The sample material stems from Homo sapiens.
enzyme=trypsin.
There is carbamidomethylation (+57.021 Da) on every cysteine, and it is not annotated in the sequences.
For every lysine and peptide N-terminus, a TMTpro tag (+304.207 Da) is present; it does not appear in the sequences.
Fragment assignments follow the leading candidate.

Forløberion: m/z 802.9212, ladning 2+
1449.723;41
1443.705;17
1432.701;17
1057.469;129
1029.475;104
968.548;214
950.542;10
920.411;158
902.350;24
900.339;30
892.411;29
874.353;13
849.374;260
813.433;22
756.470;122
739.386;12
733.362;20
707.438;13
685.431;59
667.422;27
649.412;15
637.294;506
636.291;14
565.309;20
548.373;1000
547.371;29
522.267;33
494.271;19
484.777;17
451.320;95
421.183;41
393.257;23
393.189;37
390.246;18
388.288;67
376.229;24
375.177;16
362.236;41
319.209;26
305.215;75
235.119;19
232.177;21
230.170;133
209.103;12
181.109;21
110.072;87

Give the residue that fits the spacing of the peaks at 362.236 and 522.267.
With a residue mass of 160.031, cysteine (C) with carbamidomethylation matches the gap of 160.031.

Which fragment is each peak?
y1 at 451.320; y2 at 548.373; y3 at 685.431; y4 at 756.470; y6 at 968.548; y6^2+ at 484.777; b1 at 362.236; b2 at 522.267; b3 at 637.294; b5 at 849.374; b6 at 920.411; b7 at 1057.469; y3-18 at 667.422; y6-18 at 950.542; a2 at 494.271; a6 at 892.411; a7 at 1029.475; internal AH-28 at 181.109; internal AH at 209.103; internal HP at 235.119; internal PDAH at 421.183; immonium H at 110.072; tag ion at 305.215

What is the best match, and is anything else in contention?
GCDPDAHPK
Certainty: very strong, 99%

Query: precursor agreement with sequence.
Calculation gives m/z 802.9210, hence an error of +0.3 ppm.

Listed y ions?
y1, y2, y3, y4 and y6.

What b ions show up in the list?
b1, b2, b3, b5, b6 and b7.